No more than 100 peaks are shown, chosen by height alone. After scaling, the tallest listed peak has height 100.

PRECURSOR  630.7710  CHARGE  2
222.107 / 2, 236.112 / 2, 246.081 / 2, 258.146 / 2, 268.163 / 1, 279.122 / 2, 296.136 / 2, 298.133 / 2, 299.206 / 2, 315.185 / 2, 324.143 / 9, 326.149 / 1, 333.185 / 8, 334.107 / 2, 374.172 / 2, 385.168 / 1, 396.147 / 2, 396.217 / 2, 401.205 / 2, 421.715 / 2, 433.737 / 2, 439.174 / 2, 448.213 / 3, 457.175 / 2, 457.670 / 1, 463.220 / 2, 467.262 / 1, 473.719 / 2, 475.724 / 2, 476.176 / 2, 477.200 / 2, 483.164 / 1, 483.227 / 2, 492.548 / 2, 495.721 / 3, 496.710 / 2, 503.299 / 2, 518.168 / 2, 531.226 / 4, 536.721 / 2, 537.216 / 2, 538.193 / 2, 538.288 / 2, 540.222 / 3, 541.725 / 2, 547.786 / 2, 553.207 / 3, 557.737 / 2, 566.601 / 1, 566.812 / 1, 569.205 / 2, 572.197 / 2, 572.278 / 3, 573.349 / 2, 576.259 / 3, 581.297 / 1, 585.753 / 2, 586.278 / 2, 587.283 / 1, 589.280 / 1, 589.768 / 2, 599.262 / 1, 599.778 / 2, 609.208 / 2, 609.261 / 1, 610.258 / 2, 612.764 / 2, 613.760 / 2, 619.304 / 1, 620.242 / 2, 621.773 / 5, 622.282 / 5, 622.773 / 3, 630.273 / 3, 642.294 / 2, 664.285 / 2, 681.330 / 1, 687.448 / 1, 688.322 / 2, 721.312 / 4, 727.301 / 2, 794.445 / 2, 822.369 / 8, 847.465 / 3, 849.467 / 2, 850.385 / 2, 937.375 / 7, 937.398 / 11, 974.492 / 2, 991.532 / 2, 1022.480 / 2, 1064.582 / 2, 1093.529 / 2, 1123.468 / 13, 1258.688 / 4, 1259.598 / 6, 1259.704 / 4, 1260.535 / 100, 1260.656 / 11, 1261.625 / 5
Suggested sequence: HWDTWSDGTR [0.99]
Calculated mass: 1259.5319 Da
Intensity explained: 45%
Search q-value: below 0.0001
Organism: Caulobacter vibrioides
Observed mass: 1259.527 Da
Labelled peaks: 333.185 y3+, 448.213 y4+, 721.312 y6+, 822.369 y7+, 937.398 y8+, 1123.468 y9+, 324.143 b2+, 439.174 b3+, 540.222 b4+, 621.773 precursor-H2O++, 1260.535 precursor+

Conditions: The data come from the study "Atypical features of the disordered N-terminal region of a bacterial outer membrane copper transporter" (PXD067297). Species: Caulobacter vibrioides NA1000. The proteins had been digested by trypsin. MS instrument: timsTOF Pro.